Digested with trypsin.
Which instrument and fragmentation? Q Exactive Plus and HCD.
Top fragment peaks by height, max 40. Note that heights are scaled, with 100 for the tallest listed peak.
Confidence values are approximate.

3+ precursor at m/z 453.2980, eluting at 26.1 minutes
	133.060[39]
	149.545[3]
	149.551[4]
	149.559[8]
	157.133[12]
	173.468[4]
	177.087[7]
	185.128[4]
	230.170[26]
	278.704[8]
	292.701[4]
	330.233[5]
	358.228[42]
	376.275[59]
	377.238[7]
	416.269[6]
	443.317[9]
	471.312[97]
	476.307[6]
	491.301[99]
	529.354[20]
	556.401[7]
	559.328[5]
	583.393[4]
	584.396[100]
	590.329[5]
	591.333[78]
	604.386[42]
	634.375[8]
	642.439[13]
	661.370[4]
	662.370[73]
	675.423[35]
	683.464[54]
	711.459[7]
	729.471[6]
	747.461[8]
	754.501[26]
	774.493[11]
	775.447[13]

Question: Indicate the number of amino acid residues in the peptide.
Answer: A total of 8 residues.

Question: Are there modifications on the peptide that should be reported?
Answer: Yes. Modification entry: a TMT 6/10/11-plex tag on the N-terminus, deamidation on N7 and a TMT 6/10/11-plex tag on K8.

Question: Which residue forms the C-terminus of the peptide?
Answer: Lysine, written K.

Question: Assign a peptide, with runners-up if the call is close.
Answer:
#1 [TMT6plex]-QLIVALN[Deamidated]K[TMT6plex] | 99%

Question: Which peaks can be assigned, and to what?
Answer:
y1 +K[TMT6plex]: 376.275
y2 +N[Deamidated]: 491.301
y3 +L: 604.386
y4 +A: 675.423
y5 +V: 774.493
b1 +[TMT6plex]-Q: 358.228
b2 +L: 471.312
b3 +I: 584.396
b4 +V: 683.464
b5 +A: 754.501
a1: 330.233
a2: 443.317
a3: 556.401
internal AL-CO: 157.133
internal AL: 185.128
whole tag: 230.170

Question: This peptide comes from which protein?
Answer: Elongation factor 1-alpha (CTHT_0012210, G0S136, Chaetomium thermophilum), residues 148 to 155.

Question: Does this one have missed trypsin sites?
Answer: It has none.